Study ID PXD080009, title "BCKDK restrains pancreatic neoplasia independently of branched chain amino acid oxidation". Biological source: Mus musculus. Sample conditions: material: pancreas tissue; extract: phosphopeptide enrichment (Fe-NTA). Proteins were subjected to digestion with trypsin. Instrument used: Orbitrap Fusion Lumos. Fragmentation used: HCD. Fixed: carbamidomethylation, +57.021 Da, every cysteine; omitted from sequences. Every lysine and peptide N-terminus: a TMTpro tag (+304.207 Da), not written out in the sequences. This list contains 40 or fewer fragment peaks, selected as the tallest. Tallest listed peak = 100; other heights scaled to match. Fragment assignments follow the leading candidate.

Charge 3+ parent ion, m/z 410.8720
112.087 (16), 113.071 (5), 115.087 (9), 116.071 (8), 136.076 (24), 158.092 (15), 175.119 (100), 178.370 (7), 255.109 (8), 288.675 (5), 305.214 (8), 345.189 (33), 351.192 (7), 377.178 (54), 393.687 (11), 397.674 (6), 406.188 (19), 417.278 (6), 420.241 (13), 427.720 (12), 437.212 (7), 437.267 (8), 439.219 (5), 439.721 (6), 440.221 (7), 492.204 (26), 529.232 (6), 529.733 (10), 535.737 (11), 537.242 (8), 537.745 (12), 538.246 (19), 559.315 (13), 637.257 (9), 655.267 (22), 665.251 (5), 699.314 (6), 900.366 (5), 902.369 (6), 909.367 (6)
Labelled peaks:
y1 175.119
y3 377.178
y4 492.204
y5 655.267
y6++ 406.188
b1 420.241
b2++ 288.675
b4++ 427.720
y1-NH3 158.092
y5-H2O 637.257
y6-NH3++ 397.674
b2-NH3 559.315
immonium R-NH3 112.087
immonium Y 136.076
intact tag 305.214
Candidate: DRYDSDR 99%
Modified residues: only the fixed ones
Calculated monoisotopic mass: 1229.5961 Da
Precursor mass error: -1.6 ppm
Share of listed intensity explained: 61%
Cleavages seen: 5 of 6
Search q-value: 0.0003
Protein: Eukaryotic translation initiation factor 4B (Eif4b, Q8BGD9)
Residues: 226-232
Neutral mass: 1229.594 Da
Stretches of unproven order: S5-D6